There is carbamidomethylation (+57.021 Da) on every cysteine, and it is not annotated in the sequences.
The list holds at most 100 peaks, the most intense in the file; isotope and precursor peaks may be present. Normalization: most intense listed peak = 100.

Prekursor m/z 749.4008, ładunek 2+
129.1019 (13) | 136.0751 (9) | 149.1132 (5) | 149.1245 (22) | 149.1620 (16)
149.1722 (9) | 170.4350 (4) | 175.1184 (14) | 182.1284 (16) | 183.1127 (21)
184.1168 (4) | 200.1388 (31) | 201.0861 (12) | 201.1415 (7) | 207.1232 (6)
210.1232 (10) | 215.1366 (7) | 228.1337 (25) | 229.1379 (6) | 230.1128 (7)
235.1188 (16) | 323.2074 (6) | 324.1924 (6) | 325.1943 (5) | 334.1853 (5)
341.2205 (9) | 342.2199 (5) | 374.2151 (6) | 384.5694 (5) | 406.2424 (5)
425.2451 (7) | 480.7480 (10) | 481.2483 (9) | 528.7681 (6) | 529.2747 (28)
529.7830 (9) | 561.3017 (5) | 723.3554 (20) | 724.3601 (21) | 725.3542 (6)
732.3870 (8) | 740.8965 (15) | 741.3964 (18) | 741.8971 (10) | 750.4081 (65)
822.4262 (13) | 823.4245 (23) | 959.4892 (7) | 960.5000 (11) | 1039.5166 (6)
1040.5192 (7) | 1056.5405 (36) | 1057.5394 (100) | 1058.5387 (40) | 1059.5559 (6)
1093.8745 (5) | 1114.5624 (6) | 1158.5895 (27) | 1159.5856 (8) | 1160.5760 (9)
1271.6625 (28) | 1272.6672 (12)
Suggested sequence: QVLTPHVYWAQR, confident
Modifications: none
Monoisotopic mass: 1496.7888 Da
Error: -1.2 ppm
Explained intensity: 31%
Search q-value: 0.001
From protein: Very-long-chain (3R)-3-hydroxyacyl-CoA dehydratase 3 (HACD3, Q9P035)
Residues: 4-15
Species: Homo sapiens
Observed mass: 1496.787 Da
Specificity: one end was not made by the enzyme
Peak annotations: y8 = 1056.5405 | a2 = 200.1388 | b2 = 228.1337 | y5 = 723.3554 | prec-17(2+) 13C = 741.3964 | prec-17(2+) = 740.8965 | y1 = 175.1184 | y6 = 822.4262 | b2-18 = 210.1232 | prec-17(2+) 13C2 = 741.8971 | b3 = 341.2205 | imm. Y = 136.0751 | b4-17 = 425.2451 | y8-17 13C = 1040.5192 | y7 = 959.4892 | a2 13C = 201.1415 | b2 13C = 229.1379 | y8-17 = 1039.5166 | y3 = 374.2151 | b3-18 = 323.2074 | b3-17 = 324.1924 | y8(2+) = 528.7681 | internal PHV = 334.1853

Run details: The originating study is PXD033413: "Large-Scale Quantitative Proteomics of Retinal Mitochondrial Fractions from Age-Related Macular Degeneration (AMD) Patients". organism=Homo sapiens. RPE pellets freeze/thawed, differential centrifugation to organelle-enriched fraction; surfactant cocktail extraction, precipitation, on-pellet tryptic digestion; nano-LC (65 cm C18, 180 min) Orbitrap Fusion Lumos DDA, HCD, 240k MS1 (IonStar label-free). Experimental condition: material: retinal pigment epithelium, organelle-enriched fraction; clinical group: no AMD (Minnesota Grading System stage 1). Protease for the digest: trypsin. Acquisition instrument: Orbitrap Fusion Lumos.